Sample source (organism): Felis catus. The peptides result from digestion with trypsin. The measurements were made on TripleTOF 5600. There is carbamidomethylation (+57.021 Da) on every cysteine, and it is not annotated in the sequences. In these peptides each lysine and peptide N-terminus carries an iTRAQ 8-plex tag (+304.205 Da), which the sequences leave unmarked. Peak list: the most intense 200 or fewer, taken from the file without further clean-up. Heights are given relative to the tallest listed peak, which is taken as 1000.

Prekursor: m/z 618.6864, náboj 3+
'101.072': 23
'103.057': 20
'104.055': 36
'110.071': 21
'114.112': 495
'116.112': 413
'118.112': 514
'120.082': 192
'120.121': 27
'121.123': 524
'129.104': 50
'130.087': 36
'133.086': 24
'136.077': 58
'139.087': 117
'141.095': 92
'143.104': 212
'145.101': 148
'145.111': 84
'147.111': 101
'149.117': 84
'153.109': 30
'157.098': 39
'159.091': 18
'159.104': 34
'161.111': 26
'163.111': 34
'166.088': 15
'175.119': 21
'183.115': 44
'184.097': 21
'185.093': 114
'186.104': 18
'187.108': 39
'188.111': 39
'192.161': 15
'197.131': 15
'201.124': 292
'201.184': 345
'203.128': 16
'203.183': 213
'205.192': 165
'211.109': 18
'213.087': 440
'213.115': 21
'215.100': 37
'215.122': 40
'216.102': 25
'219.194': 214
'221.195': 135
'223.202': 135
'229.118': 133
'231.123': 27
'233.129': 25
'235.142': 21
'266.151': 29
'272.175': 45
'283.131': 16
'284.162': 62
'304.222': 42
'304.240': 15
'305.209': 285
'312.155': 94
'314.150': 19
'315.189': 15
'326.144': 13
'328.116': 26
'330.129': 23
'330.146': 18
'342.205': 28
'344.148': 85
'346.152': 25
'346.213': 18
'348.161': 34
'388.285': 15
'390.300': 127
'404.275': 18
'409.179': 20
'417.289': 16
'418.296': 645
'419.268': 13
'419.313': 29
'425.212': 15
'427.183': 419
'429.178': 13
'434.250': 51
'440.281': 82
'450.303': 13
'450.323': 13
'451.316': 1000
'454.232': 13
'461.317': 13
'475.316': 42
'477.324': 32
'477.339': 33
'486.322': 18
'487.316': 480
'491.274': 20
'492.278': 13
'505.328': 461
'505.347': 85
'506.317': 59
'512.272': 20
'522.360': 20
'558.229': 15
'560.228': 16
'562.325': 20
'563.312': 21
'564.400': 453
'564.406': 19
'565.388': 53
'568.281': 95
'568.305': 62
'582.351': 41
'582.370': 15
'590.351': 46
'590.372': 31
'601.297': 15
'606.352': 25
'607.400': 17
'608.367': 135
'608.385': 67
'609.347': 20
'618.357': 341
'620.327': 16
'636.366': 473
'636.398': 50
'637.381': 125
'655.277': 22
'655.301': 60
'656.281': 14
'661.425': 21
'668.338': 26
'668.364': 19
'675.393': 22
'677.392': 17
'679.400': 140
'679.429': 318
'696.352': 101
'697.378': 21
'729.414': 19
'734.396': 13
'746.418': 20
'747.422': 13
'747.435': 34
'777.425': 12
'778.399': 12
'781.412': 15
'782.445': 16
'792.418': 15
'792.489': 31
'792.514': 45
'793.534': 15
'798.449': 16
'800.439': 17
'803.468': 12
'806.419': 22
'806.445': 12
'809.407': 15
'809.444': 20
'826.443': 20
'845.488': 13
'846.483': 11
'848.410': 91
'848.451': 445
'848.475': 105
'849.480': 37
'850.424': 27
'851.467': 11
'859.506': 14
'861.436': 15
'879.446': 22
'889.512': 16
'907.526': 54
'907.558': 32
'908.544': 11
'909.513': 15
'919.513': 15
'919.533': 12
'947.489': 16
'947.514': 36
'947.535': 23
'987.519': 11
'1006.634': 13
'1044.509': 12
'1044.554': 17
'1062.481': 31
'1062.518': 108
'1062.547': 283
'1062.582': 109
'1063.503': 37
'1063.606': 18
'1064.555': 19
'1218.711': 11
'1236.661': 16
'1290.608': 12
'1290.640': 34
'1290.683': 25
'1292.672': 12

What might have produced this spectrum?
ISMPDVDLDLK
Conf.: 0.99

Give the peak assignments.
451.316 (y(1)) | 418.296 (b(1)) | 121.123 (tag reporter) | 118.112 (tag reporter) | 114.112 (tag reporter) | 487.316 (b(2)-18) | 636.366 (b(3)) | 505.328 (b(2)) | 564.400 (y(2)) | 848.451 (b(5)) | 213.087 (int(PD)) | 427.183 (int(PDVD)) | 116.112 (tag reporter) | 679.429 (y(3)) | 201.124 (int(DL-28)) | 305.209 (whole tag) | 1062.547 (b(7)) | 608.367 (a(3)) | 229.118 (int(DL)) | 390.300 (a(1)) | 185.093 (int(PD-28)) | 312.155 (int(PDV)) | 907.526 (y(5)) | 792.514 (y(4)) | 187.108 (int(DV-28)) | 215.100 (int(DV)) | 104.055 (Imm-M) | 947.514 (b(6)) | 1290.640 (b(9)) | 477.339 (a(2)) | 120.121 (tag reporter) | 330.129 (int(DVD)) | 661.425 (y(3)-18) | 889.512 (y(5)-18)

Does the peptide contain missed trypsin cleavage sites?
None present.